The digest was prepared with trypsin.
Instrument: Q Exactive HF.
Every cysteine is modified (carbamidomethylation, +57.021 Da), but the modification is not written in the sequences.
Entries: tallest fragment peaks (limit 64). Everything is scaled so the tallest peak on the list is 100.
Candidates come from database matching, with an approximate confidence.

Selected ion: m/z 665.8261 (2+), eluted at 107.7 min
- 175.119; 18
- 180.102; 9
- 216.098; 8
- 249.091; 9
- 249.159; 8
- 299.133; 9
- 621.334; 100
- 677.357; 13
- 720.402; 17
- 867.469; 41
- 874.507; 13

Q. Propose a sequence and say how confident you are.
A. TNTM[Oxidation]FVPYVSR
Assignment confidence: 99%

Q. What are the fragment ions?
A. y1 175.119; b2 216.098; internal TM[Oxidation] 249.091; b3-H2O 299.133; y5 621.334; y6 720.402; y7 867.469

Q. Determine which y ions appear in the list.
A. y1, y5, y6 and y7.

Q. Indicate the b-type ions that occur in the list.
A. b2.